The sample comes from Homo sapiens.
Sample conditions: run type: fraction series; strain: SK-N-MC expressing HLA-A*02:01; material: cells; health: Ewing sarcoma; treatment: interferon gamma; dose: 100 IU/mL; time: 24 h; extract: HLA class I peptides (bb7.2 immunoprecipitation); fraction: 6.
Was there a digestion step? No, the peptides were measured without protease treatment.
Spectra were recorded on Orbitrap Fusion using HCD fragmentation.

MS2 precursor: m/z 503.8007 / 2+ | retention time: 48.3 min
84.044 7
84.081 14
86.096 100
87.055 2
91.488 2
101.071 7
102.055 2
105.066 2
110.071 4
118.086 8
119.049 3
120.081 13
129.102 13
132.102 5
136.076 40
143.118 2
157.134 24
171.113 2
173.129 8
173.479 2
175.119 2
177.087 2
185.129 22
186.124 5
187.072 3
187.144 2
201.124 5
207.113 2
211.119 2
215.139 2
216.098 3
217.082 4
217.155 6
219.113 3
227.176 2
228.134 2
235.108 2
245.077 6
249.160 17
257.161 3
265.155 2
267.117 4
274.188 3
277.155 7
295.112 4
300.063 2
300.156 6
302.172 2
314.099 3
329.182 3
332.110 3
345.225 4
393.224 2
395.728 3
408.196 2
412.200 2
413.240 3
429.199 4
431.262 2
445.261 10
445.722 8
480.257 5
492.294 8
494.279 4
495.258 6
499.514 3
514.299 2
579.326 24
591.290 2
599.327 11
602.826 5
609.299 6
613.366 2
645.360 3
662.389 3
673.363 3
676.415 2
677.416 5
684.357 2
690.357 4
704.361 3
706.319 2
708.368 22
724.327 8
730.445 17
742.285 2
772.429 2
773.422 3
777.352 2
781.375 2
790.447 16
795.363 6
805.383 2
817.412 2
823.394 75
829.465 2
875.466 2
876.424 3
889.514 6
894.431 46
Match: YLGKTVQVV (confidence 95%)
Mods: none
Peak labels: 86.096 (imm L/I) | 136.076 (imm Y) | 249.160 (a2) | 730.445 (y7) | 790.447 (b7) | 84.081 (imm K-NH3) | 445.261 (b8 2+) | 118.086 (y1) | 277.155 (b2) | 101.071 (imm Q) | 84.044 (imm Q-NH3) | 889.514 (b8) | 217.155 (y2) | 329.182 (internal TVQ) | 773.422 (b7-NH3) | 645.360 (b6-NH3) | 662.389 (b6) | 395.728 (b7 2+) | 772.429 (b7-H2O)
Likely interfering peptide: IADESFARV [z=2] - 185.129 (b2) | 274.188 (y2) | 300.156 (b3) | 345.225 (y3) | 429.199 (b4) | 492.294 (y4) | 579.326 (y5) | 708.368 (y6) | 823.394 (y7) | 894.431 (y8)